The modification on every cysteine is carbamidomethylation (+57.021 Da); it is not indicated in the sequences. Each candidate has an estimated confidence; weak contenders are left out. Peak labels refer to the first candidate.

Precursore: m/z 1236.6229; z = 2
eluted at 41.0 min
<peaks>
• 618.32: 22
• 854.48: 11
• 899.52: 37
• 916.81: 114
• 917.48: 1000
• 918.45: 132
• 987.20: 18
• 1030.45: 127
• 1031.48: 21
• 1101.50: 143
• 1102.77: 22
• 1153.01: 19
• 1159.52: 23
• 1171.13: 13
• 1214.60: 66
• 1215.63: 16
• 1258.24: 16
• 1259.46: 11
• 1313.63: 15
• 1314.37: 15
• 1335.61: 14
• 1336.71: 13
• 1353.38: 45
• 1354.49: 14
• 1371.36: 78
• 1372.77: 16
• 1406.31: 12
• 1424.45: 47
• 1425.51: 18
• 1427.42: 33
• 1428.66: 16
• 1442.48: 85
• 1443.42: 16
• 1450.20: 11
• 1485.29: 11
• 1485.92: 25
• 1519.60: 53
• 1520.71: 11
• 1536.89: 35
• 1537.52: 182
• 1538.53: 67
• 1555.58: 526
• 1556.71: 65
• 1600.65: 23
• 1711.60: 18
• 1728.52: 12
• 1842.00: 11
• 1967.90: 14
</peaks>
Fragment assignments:
| m/z | ion |
|---|---|
| 618.32 | y6 |
| 917.48 | y9 +PSD |
| 1030.45 | y10 +I |
| 1101.50 | y11 +A |
| 1214.60 | y12 +I |
| 1485.92 | y15 +GDV |
| 1600.65 | y16 +D |
| 1159.52 | b11 |
| 1442.48 | b14 +VIA |
| 1555.58 | b15 +I |
| 1967.90 | b19 |
| 899.52 | y9-H2O |
| 1424.45 | b14-H2O |
| 1537.52 | b15-H2O |
| 918.45 | y9 iso1 |
| 1031.48 | y10 iso1 |
| 1215.63 | y12 iso1 |
| 1443.42 | b14 iso1 |
| 1538.53 | b15-H2O iso1 |
| 1556.71 | b15 iso1 |
Candidate sequences: {"ISSVEDIQDGDVIAIPSDLTN[Deamidated]GGR": "fairly confident"}
Mods: deamidation on N21
Molecular formula: C103H170N28O42
Theoretical neutral mass: 2471.2027 Da
Mass error: +11.5 ppm
Share of listed intensity explained: 80%
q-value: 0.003
From protein: D-methionine-binding lipoprotein MetQ (metQ, A0A136WEB0)
Residues: 135-158
Protein's organism: Anaerotignum neopropionicum
Measured neutral mass: 2471.231 Da
Residues the ladder does not order: I1-Q8, G10-D11, P16-D18, T20-R24

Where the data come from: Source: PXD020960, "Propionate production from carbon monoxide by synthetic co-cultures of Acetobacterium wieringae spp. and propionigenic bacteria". Species listed for the study: Acetobacterium wieringae and Anaerotignum neopropionicum DSM 3847. The study asks how a synthetic co-culture of the carboxydotrophic acetogen Acetobacterium wieringae strain JM and the propionigenic Anaerotignum neopropionicum converts carbon monoxide into propionate. Co-cultures grown on CO with acetate were sampled for proteomics at the acetogenic phase (day 4) and at later propionigenic phases (days 11 and 15); gel lanes were cut into slices and measured separately. Experimental condition: strain: Acetobacterium wieringae strain JM + Anaerotignum neopropionicum DSM 3847; material: cell pellet; treatment: carbon monoxide with 20 mM acetate; medium: basal medium with 1 mM formate, 0.1 g/L yeast extract, 20 mM acetate, CO/N2/CO2 (50:30:20) headspace; time: day 15; extract: SDS lysate, in-gel trypsin digest; fraction: gel slice 3. Digestion: trypsin. Measured on LTQ Orbitrap (CID). Fragments were measured at unit resolution, so match them within 0.5 m/z.